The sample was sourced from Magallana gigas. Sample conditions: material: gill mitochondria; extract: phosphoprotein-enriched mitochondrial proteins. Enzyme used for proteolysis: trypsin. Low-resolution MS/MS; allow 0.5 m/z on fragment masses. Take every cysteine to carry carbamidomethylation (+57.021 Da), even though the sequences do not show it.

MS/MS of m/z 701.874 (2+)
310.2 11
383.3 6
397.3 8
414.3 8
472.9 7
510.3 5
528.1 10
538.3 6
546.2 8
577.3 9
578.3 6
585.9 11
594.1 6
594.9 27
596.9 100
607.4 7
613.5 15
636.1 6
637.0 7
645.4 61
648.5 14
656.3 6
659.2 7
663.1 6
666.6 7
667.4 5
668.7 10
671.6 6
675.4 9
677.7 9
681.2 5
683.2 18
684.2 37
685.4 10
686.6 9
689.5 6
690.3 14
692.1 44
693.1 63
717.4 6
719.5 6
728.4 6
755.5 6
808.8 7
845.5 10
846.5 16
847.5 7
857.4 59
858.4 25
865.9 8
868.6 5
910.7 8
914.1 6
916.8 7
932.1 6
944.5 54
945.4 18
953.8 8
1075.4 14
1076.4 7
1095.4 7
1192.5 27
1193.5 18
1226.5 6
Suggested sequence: LTLMSPTGQEVAR, 99%
Theoretical neutral mass: 1401.7286 Da | Share of listed intensity explained: 41% | Residues the ladder does not order: P6-T7, G8-R13
What each peak is: 659.2: y6 | 857.4: y8 | 944.5: y9 | 472.9: y9 2+ | 1075.4: y10 | 538.3: y10 2+ | 594.9: y11 2+ | 645.4: y12 2+ | 546.2: b5 | 585.9: y11-H2O 2+ | 310.2: b3-H2O | 528.1: b5-H2O | 693.1: p-H2O 2+ | 858.4: y8 iso1 | 945.4: y9 iso1 | 1076.4: y10 iso1